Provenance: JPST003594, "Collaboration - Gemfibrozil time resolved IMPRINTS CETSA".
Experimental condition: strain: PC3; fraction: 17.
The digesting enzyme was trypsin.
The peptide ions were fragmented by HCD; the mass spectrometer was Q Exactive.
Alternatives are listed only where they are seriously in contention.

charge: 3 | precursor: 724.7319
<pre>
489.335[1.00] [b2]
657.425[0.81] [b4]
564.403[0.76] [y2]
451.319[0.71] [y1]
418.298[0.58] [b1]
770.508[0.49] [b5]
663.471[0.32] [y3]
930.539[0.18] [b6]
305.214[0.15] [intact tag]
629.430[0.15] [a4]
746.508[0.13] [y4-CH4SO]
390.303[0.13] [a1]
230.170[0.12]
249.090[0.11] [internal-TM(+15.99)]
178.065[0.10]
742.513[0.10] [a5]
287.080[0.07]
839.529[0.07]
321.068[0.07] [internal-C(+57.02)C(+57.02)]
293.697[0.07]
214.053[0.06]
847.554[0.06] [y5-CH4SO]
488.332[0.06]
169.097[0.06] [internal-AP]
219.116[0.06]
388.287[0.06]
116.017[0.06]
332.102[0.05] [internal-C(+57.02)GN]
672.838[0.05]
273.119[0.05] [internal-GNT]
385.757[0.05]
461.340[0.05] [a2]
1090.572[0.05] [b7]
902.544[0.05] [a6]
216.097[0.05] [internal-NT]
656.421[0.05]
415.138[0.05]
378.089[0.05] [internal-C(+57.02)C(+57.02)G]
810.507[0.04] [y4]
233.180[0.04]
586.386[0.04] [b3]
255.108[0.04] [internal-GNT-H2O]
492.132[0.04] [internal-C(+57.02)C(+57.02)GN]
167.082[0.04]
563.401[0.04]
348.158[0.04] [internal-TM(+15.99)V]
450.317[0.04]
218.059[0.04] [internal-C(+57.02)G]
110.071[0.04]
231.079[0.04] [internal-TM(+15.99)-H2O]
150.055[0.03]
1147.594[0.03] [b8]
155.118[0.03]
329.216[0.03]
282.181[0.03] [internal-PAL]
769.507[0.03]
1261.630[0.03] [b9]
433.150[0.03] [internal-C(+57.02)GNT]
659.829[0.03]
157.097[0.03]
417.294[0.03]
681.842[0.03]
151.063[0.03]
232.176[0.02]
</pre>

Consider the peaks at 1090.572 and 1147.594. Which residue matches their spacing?
The gap is 57.022, which matches glycine (G), residue mass 57.021.

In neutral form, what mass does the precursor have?
2171.174 Da, obtained as 3 × (m/z − 1.00728).

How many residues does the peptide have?
14 residues in total.

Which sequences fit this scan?
(+304.21)-LAPALC(+57.02)C(+57.02)GNTM(+15.99)VLK(+304.21) (confidence 99%)